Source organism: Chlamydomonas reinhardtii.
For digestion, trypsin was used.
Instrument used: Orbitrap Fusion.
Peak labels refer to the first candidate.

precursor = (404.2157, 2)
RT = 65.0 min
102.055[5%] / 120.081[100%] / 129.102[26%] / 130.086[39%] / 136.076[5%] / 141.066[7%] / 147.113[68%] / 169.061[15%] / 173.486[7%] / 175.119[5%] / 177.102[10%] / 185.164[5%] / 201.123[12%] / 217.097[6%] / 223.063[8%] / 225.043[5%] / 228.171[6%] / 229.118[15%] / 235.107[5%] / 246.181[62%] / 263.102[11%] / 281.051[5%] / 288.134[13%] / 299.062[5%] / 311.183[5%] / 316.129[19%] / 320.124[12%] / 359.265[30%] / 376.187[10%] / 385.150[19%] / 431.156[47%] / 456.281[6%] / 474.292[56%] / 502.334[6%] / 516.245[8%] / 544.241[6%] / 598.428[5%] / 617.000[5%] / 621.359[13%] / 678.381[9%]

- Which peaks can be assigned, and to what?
  102.055 (a1), 120.081 (immonium F), 129.102 (y1-H2O), 130.086 (y1-NH3), 147.113 (y1), 169.061 (b2-H2O), 201.123 (internal-DL-CO), 228.171 (y2-H2O), 229.118 (internal-DL), 235.107 (internal-FD-CO), 246.181 (y2), 263.102 (internal-FD), 311.183 (y5++), 316.129 (b3-H2O), 320.124 (internal-GFD), 359.265 (y3), 376.187 (internal-FDL), 431.156 (b4-H2O), 456.281 (y4-H2O), 474.292 (y4), 544.241 (b5-H2O), 621.359 (y5), 678.381 (y6)

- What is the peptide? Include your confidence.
  EGFDLVK 99%